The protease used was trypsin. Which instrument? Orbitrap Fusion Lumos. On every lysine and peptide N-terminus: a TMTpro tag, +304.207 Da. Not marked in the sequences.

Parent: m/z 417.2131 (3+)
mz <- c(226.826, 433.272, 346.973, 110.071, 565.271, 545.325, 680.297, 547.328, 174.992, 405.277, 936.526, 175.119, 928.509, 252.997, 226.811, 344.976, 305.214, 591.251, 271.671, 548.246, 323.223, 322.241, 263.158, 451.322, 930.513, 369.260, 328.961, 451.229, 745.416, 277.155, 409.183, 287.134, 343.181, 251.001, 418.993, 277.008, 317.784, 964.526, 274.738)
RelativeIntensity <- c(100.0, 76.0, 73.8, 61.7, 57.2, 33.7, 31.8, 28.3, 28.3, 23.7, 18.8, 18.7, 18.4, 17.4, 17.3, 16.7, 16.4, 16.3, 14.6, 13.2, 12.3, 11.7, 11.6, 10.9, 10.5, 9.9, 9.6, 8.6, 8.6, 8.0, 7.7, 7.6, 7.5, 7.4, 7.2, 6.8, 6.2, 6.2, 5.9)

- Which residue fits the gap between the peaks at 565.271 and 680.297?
  Peak-to-peak difference 115.026; matches asparagine (N) with deamidation, residue mass 115.027.

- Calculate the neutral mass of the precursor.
  1248.617 Da, found by subtracting 1.00728 from the m/z and multiplying the difference by 3.

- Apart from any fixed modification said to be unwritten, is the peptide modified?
  Yep: deamidation on N3.

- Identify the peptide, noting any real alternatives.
  QHN[Deamidated]NFER
Est. probability: 0.99

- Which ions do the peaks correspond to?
  110.071 [imm. H], 175.119 [y1], 277.155 [b2-NH3++], 287.134 [y2-NH3], 305.214 [intact tag], 343.181 [b3++], 405.277 [a1], 409.183 [y6++], 433.272 [b1], 451.229 [y3], 548.246 [y4-NH3], 565.271 [y4], 680.297 [y5]

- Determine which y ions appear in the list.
  y1, y3, y4, y5 and y6.

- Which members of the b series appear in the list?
  b1 and b3.